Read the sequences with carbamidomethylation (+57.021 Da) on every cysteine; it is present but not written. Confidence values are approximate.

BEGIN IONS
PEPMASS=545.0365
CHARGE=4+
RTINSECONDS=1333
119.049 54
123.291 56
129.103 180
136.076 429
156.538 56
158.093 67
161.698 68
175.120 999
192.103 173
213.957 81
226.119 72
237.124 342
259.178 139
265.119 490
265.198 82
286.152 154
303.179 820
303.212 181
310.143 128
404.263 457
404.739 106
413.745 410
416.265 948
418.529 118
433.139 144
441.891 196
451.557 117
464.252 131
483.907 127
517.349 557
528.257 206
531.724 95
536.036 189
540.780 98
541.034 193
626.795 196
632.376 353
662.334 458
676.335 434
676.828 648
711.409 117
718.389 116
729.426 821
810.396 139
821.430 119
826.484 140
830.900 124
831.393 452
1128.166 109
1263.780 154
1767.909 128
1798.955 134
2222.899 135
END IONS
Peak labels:
y1-NH3 158.093
y1 175.120
y4^2 259.178
y2 303.212
internal-PPD 310.143
y3 404.263
y7-H2O^2 404.739
y7^2 413.745
y4 517.349
precursor-NH3^4 540.780
precursor-NH3^4 M+1 541.034
b10^2 626.795
y5 632.376
b11^2 676.335
y6 729.426
y7 826.484
b14^2 830.900
Suggested sequence: KRDHSNNDREVPPDLTKR (very likely, 90%)
Intensity explained: 40%
Species: Homo sapiens
Precursor neutral mass: 2176.117 Da
Order not shown by the fragments: K1-E10

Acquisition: The sample analysed here came from Homo sapiens. Digestion enzyme: trypsin. Precursors were fragmented using HCD.